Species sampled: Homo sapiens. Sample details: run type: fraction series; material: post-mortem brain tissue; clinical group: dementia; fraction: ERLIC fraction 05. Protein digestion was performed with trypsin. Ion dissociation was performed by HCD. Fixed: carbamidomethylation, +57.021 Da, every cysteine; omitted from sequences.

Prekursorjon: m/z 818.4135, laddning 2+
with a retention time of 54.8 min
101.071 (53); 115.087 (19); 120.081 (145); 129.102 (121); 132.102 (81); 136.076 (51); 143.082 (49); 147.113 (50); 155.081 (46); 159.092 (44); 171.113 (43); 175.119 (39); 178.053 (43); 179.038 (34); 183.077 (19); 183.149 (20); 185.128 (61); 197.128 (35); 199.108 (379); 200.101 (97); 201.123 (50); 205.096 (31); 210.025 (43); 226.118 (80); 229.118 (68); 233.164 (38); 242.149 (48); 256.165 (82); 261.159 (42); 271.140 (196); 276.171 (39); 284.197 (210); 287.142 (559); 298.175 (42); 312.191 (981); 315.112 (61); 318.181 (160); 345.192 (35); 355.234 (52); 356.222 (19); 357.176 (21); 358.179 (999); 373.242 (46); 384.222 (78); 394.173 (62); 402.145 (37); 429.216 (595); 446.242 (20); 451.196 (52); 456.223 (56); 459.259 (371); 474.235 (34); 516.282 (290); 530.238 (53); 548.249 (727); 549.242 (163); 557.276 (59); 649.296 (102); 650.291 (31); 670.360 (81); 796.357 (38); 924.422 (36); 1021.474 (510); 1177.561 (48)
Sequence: [Acetyl]-GVLFGVPGAFTPGCSK
How sure: very strong
Measured neutral mass: 1634.812 Da
Marked peaks: b(3)+ (312.19), y(5)+ (548.25), y(10)+ (1021.47), b(2)+ (199.11), b(4)+ (459.26), b(5)+ (516.28), a(3)+ (284.20), internal LFG (318.18), immonium F (120.08), y(1)-H2O+ (129.10), y(6)+ (649.30), internal PGA (226.12), y(3)+ (394.17), internal PGC (315.11), y(5)-H2O+ (530.24), y(4)+ (451.20), y(1)+ (147.11), y(12)+ (1177.56), internal PG (155.08), a(2)+ (171.11), internal LF (261.16), y(7)+ (796.36), internal LF-CO (233.16), internal PGCS (402.15), y(9)+ (924.42), internal VP (197.13), internal PGAFT (474.24), internal FG (205.10)